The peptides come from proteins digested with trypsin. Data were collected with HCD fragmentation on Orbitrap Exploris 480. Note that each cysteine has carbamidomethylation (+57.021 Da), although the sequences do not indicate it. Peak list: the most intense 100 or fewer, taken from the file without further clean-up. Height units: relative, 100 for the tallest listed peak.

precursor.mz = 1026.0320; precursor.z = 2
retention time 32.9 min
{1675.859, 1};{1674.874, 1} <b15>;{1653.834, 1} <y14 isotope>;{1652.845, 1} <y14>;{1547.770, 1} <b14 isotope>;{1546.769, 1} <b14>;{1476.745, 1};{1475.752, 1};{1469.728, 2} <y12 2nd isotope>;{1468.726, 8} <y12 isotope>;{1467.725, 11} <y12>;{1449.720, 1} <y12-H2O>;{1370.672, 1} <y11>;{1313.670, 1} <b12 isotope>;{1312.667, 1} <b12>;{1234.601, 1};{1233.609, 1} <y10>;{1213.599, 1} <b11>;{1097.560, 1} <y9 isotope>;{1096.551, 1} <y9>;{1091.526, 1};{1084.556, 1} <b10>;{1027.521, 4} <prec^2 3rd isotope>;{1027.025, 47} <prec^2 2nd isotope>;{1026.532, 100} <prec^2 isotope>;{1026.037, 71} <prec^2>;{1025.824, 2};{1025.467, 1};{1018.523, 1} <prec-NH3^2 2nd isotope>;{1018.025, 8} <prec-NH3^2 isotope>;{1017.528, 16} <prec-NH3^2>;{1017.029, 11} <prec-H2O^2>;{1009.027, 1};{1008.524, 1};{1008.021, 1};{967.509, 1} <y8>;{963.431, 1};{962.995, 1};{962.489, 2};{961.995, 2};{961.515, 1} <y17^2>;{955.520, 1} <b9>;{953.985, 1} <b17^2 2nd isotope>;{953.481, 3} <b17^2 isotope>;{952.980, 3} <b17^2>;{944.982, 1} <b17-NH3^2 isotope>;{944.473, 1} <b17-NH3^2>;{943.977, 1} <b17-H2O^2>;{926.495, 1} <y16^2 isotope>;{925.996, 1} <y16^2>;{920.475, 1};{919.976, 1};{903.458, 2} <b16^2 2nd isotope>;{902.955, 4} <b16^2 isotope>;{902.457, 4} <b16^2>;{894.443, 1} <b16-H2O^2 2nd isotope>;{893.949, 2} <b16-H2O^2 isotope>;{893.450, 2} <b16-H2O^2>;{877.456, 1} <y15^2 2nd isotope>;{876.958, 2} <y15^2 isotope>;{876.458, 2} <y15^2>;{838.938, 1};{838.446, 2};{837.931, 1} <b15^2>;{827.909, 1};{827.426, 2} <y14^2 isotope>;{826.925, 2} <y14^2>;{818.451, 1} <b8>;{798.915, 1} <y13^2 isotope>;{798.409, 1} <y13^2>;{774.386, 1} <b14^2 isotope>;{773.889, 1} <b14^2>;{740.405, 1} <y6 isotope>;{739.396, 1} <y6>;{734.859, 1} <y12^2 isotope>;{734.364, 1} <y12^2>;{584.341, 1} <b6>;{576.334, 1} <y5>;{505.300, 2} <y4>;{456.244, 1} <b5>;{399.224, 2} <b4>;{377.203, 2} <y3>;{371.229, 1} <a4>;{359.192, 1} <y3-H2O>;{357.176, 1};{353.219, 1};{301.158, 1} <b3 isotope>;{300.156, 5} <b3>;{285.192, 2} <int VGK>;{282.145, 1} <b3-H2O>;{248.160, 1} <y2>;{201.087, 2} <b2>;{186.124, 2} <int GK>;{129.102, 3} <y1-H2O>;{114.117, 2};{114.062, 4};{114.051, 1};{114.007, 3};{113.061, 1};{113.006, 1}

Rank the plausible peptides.
EAVVGKPHHEEVYAKETK, 99%

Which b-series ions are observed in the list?
b2, b3, b4, b5, b6, b8, b9, b10, b11, b12, b14, b15, b16 and b17.

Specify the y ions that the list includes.
y2, y3, y4, y5, y6, y8, y9, y10, y11, y12, y13, y14, y15, y16 and y17.

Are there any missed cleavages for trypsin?
1 left uncut: after K15.